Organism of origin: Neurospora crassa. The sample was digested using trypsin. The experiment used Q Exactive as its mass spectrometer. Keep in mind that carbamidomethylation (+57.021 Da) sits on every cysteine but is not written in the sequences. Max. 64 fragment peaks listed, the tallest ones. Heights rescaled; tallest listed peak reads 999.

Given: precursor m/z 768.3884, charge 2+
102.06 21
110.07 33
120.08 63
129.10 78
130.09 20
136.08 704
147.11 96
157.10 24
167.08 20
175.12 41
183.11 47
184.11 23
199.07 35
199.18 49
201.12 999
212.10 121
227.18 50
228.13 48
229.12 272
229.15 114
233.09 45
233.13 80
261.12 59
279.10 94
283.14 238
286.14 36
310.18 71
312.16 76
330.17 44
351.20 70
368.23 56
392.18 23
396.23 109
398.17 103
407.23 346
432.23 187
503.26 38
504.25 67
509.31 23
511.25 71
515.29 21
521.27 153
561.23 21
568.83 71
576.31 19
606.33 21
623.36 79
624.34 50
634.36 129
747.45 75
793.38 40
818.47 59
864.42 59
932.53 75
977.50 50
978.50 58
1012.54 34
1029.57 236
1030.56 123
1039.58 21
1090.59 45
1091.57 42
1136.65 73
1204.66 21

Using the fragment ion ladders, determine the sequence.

Neutral mass 1534.762 Da (precursor m/z 768.3884, 2+).

y series, C-terminal residue first, counted from water plus a proton (19.018):
y1 147.11: +128.09 = K
y2 310.18: +163.07 = Y
y3 407.23: +97.05 = P
y4 521.27: +114.04 = N
y5 634.36: +113.09 = L/I
y6 747.45: +113.09 = L/I
y7 818.47: +71.02 = A
y8 932.53: +114.06 = N
y9 1029.57: +97.04 = P
The gap from the last y ion to the whole peptide (MH+) is 506.20, which corresponds to residues left unassigned

Here is the b series, read from the N-terminus and starting from a proton (1.007):
b2 229.12: +228.11 = a gap that fits D + L/I, or E + V, or M + P (order open)
b3 392.18: +163.06 = Y

Joining the ladders at b 392.18 and y 1029.57: 115.03 = D

What the steps support is [228.11]YDPNALLNPYK; they leave the rest open. L stands for leucine or isoleucine, which have the same mass.

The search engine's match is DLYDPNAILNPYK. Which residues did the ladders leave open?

228.11: DL, 228.111 by calculation
Its calculated mass is 1534.767 Da, and the precursor gives 1534.762.

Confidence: 0.99
Interpreted peaks: y1 = 147.11, y2 = 310.18, y3 = 407.23, y4 = 521.27, y5 = 634.36, y6 = 747.45, y7 = 818.47, y8 = 932.53, y9 = 1029.57, y9²⁺ = 515.29, b2 = 229.12, b3 = 392.18, y1-H2O = 129.10, y1-NH3 = 130.09, y4-NH3 = 504.25, y9-NH3 = 1012.54, a2 = 201.12, PN-CO internal = 184.11, IL-CO internal = 199.18, PN internal = 212.10, IL internal = 227.18, LN internal = 228.13, PY-CO internal = 233.13, PY internal = 261.12, YD internal = 279.10, PNA internal = 283.14, PNAI internal = 396.23, DPNA internal = 398.17, PNAIL internal = 509.31, PNAILN internal = 623.36, immonium Y = 136.08